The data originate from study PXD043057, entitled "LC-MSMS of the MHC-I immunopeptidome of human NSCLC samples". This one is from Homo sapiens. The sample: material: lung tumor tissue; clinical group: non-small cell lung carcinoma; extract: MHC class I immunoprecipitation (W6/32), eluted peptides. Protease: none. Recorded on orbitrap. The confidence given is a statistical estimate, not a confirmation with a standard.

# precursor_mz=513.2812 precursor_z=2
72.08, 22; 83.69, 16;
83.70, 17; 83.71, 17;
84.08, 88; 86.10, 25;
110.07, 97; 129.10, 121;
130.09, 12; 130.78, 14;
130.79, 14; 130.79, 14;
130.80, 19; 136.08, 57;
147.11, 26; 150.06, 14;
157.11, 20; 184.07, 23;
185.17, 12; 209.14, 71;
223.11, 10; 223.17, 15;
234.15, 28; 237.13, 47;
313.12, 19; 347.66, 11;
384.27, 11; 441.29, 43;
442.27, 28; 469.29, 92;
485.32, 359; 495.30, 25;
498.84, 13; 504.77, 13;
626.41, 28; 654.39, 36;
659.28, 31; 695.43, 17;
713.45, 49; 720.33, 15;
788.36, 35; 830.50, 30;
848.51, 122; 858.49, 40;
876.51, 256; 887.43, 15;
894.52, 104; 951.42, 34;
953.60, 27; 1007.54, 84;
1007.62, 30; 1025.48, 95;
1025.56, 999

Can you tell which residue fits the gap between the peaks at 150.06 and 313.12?
gap=163.06; residue=tyrosine (Y); residue mass=163.06

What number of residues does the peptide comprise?
Residues: 9.

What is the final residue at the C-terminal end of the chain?
M, that is, methionine.

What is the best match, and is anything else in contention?
RVKKGGSYM
Reliability: 99%
Other contenders: n/a

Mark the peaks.
imm(V): 72.08
imm(K-NH3): 84.08
imm(Y): 136.08
y1: 150.06
y2: 313.12
b3: 384.27
parent-NH3^2: 504.77
b6: 626.41
b7-H2O: 695.43
b7: 713.45
a8: 848.51
b8-H2O: 858.49
b8: 876.51
parent: 1025.56

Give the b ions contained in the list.
b3, b6, b7 and b8.

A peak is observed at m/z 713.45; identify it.
At m/z 713.45: b7, corresponding to the first 7 residues (RVKKGGS), charge 1+.